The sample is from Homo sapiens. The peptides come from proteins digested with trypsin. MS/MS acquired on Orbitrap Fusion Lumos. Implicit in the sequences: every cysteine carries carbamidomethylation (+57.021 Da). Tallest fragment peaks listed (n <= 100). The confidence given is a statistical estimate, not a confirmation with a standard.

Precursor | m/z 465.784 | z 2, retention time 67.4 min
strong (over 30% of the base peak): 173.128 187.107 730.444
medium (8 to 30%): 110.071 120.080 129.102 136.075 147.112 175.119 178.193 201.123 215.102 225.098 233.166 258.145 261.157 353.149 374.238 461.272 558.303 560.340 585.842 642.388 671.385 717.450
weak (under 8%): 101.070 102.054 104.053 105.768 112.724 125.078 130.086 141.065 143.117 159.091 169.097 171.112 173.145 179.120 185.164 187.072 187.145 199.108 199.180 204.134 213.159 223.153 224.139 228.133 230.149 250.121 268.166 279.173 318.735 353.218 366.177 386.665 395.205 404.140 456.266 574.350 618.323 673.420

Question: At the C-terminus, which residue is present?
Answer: Lysine, symbol K.

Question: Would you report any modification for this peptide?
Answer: No reportable modification.

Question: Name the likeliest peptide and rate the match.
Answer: SLGLVSLGGK
Confidence: 0.99

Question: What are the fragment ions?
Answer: 129.102 y1-H2O, 130.086 y1-NH3, 143.117 internal-LG-CO, 147.112 y1, 171.112 internal-LG, 173.128 a2, 185.164 internal-LV-CO, 187.107 y2-NH3, 201.123 b2, 204.134 y2, 213.159 internal-LV, 228.133 internal-LGG, 230.149 a3, 258.145 b3, 261.157 y3, 353.218 b4-H2O, 374.238 y4, 461.272 y5, 560.340 y6, 673.420 y7, 730.444 y8